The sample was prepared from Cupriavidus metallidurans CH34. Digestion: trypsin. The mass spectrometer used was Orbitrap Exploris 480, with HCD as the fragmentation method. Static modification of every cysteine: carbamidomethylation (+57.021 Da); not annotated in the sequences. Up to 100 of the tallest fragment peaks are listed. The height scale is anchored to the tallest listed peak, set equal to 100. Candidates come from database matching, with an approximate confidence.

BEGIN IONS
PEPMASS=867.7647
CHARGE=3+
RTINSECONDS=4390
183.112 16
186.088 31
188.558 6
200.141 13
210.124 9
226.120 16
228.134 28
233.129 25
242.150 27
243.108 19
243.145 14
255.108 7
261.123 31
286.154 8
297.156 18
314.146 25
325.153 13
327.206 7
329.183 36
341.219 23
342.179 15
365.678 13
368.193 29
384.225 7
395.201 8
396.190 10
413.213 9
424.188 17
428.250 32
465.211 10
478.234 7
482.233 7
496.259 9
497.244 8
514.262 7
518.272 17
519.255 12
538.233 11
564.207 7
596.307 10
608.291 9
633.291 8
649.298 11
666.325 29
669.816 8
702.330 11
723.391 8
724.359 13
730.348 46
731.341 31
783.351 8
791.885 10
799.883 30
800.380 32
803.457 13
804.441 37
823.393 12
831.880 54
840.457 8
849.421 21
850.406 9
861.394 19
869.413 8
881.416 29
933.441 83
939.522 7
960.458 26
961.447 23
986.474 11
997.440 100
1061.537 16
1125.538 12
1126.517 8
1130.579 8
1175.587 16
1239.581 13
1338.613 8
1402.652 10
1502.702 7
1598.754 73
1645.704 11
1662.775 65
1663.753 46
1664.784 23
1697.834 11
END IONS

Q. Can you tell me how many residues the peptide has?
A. 23 residues long.

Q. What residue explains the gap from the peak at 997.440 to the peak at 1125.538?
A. The interval measures 128.098 and matches lysine (K), residue mass 128.095.

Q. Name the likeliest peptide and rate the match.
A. VGANASLQVVPYYNKPTQEGM(ox)YR (confidence 99%)

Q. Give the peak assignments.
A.
ion	m/z
y3^2	243.108
y8	997.440
y9	1125.538
y10	1239.581
y11	1402.652
y12^2	783.351
y13	1662.775
y13^2	831.880
y14^2	881.416
b3	228.134
b4	342.179
b5	413.213
b9	840.457
b10	939.522
y8-CH4SO	933.441
y9-CH4SO	1061.537
y10-CH4SO	1175.587
y13-CH4SO	1598.754
y13-NH3	1645.704
y13-CH4SO^2	799.883
y14-CH4SO	1697.834
y14-CH4SO^2	849.421
y16-NH3^2	986.474
b3-H2O	210.124
b4-NH3	325.153
b5-H2O	395.201
b5-NH3	396.190
b6-H2O	482.233
b7-NH3	596.307
b8-H2O	723.391
b8-NH3	724.359
a3	200.141
int GANA	314.146
int SLQ	329.183
int LQV	341.219
int PYY	424.188
int SLQV	428.250
int PYYN	538.233
int PYYNK	666.325
y13-CH4SO^2 13C	800.380
Probable co-eluting peptide: LQAAMEEAQGQGGDSGIVMPDGSQAR (3+, m/z 868.40): b2 242.150, b4 384.225, y6 633.291, y7 730.348, y9 960.458